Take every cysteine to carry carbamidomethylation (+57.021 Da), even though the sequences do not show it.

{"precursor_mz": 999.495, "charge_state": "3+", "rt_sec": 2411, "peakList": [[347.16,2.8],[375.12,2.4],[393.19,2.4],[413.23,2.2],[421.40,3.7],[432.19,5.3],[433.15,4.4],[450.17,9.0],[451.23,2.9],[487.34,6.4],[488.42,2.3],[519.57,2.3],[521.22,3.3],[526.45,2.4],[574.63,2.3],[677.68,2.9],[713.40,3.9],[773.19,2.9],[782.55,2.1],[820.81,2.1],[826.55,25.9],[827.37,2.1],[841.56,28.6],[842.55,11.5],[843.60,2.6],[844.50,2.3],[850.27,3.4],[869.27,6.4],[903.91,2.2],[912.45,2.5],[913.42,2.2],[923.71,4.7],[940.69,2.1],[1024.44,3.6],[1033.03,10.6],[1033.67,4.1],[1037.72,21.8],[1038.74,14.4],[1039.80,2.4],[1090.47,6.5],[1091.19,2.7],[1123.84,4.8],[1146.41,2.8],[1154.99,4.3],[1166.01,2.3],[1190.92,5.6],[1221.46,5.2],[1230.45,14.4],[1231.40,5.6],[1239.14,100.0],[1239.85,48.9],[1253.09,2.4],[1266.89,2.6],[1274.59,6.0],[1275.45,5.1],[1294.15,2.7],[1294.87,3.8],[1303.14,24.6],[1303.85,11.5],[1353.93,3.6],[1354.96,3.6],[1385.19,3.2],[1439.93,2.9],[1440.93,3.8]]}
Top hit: (fo)-NSYGAPAEDIKQNQVSTQPVPQEPSRK (prob. 65%); NS(fo)YGAPAEDIKQNQVSTQPVPQEPSRK (prob. 25%)
Same sequence; the site is what is uncertain.
Ion assignments (top candidate):
m/z 393.19: b3
m/z 432.19: b4-H2O
m/z 450.17: b4
m/z 451.23: b4 isotope
m/z 487.34: y4
m/z 488.42: y4 isotope
m/z 521.22: b5
m/z 826.55: y22+++
m/z 841.56: y7
m/z 842.55: y7 isotope
m/z 940.69: y8
m/z 1033.03: y18++
m/z 1037.72: y9
m/z 1038.74: y9 isotope
m/z 1239.14: y22++
m/z 1266.89: y11
m/z 1303.14: y24++
m/z 1303.85: b24++
m/z 1353.93: y12
m/z 1354.96: y12 isotope

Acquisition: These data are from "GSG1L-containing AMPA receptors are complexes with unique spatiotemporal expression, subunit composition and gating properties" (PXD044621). The sample was obtained from Rattus norvegicus. Sample conditions: material: brain membranes; extract: affinity purified protein complexes, in-gel tryptic digest. Protein cleavage by trypsin. Mass spectrometer used: LTQ Orbitrap Elite. Fragment masses are of low resolution, good to about 0.5 m/z.